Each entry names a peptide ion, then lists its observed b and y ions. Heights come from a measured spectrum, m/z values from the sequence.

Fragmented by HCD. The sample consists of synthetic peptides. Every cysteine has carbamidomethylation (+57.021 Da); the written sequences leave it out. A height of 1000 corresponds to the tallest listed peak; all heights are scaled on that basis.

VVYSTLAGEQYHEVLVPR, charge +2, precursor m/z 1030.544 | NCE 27
<peaks>
(199.144,150) <b(2)>
(272.172,1000) <y(2)>
(362.207,150) <b(3)>
(371.240,350) <y(3)>
(484.324,250) <y(4)>
(550.287,50) <b(5)>
(583.393,250) <y(5)>
(635.333,100) <y(10) 2+>
(663.371,150) <b(6)>
(663.844,50) <y(11) 2+>
(699.362,100) <y(12) 2+>
(712.435,200) <y(6)>
(734.408,50) <b(7)>
(755.904,150) <y(13) 2+>
(806.428,200) <y(14) 2+>
(849.494,300) <y(7)>
(849.944,200) <y(15) 2+>
(931.476,650) <y(16) 2+>
(981.010,100) <y(17) 2+>
(1012.557,300) <y(8)>
(1048.531,50) <b(10)>
(1140.616,350) <y(9)>
(1269.659,200) <y(10)>
(1326.680,1000) <y(11)>
(1348.653,100) <b(12)>
(1397.717,800) <y(12)>
(1477.696,150) <b(13)>
(1510.801,300) <y(13)>
(1576.764,150) <b(14)>
(1611.849,100) <y(14)>
(1689.848,200) <b(15)>
(1698.881,100) <y(15)>
(1788.917,300) <b(16)>
(1861.944,50) <y(16)>
</peaks>

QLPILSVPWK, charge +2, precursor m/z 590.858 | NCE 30
<peaks>
(147.113,30) <y(1)>
(242.150,220) <b(2)>
(333.192,30) <y(2)>
(339.203,10) <b(3)>
(430.245,570) <y(3)>
(470.287,530) <y(8) 2+>
(526.829,20) <y(9) 2+>
(529.313,60) <y(4)>
(616.345,200) <y(5)>
(729.429,370) <y(6)>
(842.513,100) <y(7)>
(939.566,1000) <y(8)>
</peaks>

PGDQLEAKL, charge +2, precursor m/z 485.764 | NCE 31
<peaks>
(132.102,240) <y(1)>
(155.081,330) <b(2)>
(260.197,680) <y(2)>
(270.108,880) <b(3)>
(331.234,590) <y(3)>
(398.167,1000) <b(4)>
(420.217,40) <b(8) 2+>
(460.277,250) <y(4)>
(511.251,620) <b(5)>
(573.361,200) <y(5)>
(640.294,700) <b(6)>
(701.419,150) <y(6)>
(711.331,700) <b(7)>
(816.446,250) <y(7)>
(839.426,130) <b(8)>
(873.468,990) <y(8)>
</peaks>

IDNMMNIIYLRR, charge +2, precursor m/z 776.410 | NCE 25
<peaks>
(175.119,80) <y(1)>
(343.161,30) <b(3)>
(474.202,10) <b(4)>
(474.293,10) <y(7) 2+>
(539.813,20) <y(8) 2+>
(662.355,1000) <y(10) 2+>
(719.285,10) <b(6)>
(719.868,20) <y(11) 2+>
(720.452,20) <y(5)>
(832.369,20) <b(7)>
(1377.702,60) <b(11)>
</peaks>

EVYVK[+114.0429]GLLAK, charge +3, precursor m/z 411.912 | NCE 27
<peaks>
(147.113,310) <y(1)>
(166.121,30) <y(3) 2+>
(218.150,400) <y(2)>
(229.118,260) <b(2)>
(331.234,400) <y(3)>
(372.242,580) <y(6) 2+>
(392.182,40) <b(3)>
(421.777,250) <y(7) 2+>
(444.318,140) <y(4)>
(501.340,1000) <y(5)>
(503.308,300) <y(8) 2+>
(743.477,270) <y(6)>
(842.546,40) <y(7)>
</peaks>

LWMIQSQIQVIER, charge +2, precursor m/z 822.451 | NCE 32
<peaks>
(175.119,250) <y(1)>
(300.171,1000) <b(2)>
(304.162,80) <y(2)>
(417.246,100) <y(3)>
(431.211,320) <b(3)>
(644.373,210) <y(5)>
(757.457,290) <y(6)>
(885.515,100) <y(7)>
(972.547,750) <y(8)>
(1100.606,860) <y(9)>
(1213.690,530) <y(10)>
(1344.730,440) <y(11)>
</peaks>

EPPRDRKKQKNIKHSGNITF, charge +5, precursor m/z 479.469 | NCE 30
<peaks>
(166.086,770) <y(1)>
(267.134,110) <y(2)>
(421.914,20) <b(10) 3+>
(459.928,20) <b(11) 3+>
(480.257,50) <b(4)>
(497.623,30) <b(12) 3+>
(504.291,440) <b(8) 2+>
(540.322,60) <b(13) 3+>
(586.008,50) <b(14) 3+>
(615.018,20) <b(15) 3+>
(632.368,30) <b(10) 2+>
(634.026,70) <b(16) 3+>
(672.040,1000) <b(17) 3+>
(690.727,30) <y(17) 3+>
(709.735,190) <b(18) 3+>
(809.979,40) <b(13) 2+>
</peaks>